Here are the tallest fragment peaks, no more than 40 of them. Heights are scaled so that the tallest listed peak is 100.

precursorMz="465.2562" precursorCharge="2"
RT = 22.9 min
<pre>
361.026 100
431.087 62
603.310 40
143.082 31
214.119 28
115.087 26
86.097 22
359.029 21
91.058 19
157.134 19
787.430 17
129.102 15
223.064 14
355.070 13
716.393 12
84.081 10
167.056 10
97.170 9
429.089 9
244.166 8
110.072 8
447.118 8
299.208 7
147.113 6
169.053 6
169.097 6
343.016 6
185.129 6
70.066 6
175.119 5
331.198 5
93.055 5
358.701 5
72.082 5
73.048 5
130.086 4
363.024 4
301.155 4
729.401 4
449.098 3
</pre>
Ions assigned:
603.310: y6
143.082: b2
214.119: b3
115.087: a2
86.097: Imm-L/I
787.430: y8
129.102: y1-H2O
716.393: y7
84.081: Imm-K-NH3
244.166: y2
147.113: y1
70.066: Imm-P
331.198: y3
358.701: y7^2
130.086: y1-NH3
Match: AAAIGQSSPK - firm
PTMs: none; Formula: C39H68N12O14; Precursor error: +0.1 ppm; Matched intensity: 40%; Bonds covered: 6 of 9; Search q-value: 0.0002; Measured neutral mass: 928.498 Da

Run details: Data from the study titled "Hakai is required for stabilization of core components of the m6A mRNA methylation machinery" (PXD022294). Sample organism: Drosophila melanogaster. Conditions of this sample: strain: S2R+; material: cells; genotype: control knockdown (lacZ dsRNA). Cleaved with trypsin. Mass spectrometer: Q Exactive Plus. Fragmentation method: HCD.